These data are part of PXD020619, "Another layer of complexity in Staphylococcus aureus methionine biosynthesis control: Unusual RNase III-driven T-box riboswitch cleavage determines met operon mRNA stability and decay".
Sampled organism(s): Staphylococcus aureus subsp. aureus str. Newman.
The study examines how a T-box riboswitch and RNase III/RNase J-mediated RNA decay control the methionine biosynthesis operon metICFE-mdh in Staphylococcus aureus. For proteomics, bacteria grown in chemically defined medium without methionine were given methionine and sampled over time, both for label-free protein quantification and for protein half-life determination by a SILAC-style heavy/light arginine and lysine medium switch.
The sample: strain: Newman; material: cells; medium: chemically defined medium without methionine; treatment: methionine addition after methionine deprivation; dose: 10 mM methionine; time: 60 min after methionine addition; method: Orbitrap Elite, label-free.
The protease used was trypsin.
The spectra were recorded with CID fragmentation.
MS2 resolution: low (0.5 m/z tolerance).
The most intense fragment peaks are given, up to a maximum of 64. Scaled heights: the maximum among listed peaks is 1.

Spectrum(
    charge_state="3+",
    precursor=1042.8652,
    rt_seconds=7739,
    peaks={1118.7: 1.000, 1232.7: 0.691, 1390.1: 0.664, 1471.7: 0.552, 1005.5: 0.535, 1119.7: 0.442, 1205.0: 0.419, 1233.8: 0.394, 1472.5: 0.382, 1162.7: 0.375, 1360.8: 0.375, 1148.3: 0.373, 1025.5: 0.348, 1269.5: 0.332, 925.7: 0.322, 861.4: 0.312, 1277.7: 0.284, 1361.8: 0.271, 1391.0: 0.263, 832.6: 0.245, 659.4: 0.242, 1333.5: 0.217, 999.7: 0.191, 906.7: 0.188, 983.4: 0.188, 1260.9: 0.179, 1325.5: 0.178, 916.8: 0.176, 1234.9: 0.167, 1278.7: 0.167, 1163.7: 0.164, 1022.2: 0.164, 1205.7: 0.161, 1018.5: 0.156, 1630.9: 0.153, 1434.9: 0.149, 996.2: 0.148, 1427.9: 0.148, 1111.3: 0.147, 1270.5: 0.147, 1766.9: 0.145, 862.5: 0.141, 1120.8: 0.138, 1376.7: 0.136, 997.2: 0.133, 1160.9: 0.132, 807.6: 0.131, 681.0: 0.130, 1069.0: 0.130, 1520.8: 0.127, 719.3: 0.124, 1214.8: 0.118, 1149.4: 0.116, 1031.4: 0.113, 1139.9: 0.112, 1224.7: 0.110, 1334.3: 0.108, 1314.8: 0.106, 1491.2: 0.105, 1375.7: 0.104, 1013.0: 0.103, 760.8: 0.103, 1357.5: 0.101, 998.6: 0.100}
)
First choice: K[Carbamidomethyl]YLQEIC[Carbamidomethyl]AVDQDFVKNPDVTVEAFLK - 45%; [Carbamidomethyl]-KYLQEIC[Carbamidomethyl]AVDQDFVKNPDVTVEAFLK - 20%; KYLQE[Carbamidomethyl]IC[Carbamidomethyl]AVDQDFVKNPDVTVEAFLK - 5%
Positional isomers that this scan does not fully resolve.
Peak identities (best match): y10 = 1118.7; y11 = 1232.7; y24^2 = 1390.1; y25^2 = 1471.7; b16^2 = 1005.5; y10 isotope = 1119.7; y21^2 = 1205.0; y11 isotope = 1233.8; b9 = 1162.7; y12 = 1360.8; y20^2 = 1148.3; y22^2 = 1269.5; y16^2 = 925.7; y15^2 = 861.4; b10 = 1277.7; y12 isotope = 1361.8; b6 = 832.6; y23^2 = 1333.5; y8 = 906.7; y17^2 = 983.4; b22^2 = 1325.5; b10 isotope = 1278.7; b9 isotope = 1163.7; b16-H2O^2 = 996.2; b18^2 = 1111.3; b14 = 1766.9; b19^2 = 1160.9; y7 = 807.6; y12^2 = 681.0; b12 = 1520.8